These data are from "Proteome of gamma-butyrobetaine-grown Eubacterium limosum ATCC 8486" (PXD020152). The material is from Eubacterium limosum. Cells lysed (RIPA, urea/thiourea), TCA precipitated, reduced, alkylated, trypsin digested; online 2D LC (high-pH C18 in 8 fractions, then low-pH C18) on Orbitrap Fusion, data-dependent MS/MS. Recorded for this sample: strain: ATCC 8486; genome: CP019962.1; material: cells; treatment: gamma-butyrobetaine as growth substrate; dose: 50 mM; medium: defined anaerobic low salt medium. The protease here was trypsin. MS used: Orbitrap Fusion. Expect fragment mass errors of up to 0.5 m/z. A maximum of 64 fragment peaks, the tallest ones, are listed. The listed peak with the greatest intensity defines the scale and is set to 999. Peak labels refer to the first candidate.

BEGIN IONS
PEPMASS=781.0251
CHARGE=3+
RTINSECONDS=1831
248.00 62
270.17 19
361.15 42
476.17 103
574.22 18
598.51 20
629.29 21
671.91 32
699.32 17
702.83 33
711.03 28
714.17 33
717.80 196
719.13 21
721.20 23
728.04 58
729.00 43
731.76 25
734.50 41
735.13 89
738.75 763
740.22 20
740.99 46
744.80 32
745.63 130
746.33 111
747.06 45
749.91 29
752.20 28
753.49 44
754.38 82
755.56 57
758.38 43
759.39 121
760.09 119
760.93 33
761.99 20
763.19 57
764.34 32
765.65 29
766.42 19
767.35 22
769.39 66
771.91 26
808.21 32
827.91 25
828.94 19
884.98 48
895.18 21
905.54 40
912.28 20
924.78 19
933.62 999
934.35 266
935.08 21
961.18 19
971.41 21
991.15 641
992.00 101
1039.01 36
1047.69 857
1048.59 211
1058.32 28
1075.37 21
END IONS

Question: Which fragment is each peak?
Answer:
  971.41 y9
  671.91 y12^2+
  749.91 y14^2+
  827.91 y16^2+
  884.98 y17^2+
  933.62 y18^2+
  991.15 y19^2+
  1047.69 y20^2+
  248.00 b2
  361.15 b3
  476.17 b4
  767.35 b14^2+

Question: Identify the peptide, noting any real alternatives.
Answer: SC[Carbamidomethyl]LDPNVGGVFHSYSGSVEMAK - firm, 99%

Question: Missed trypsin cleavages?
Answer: Zero missed sites.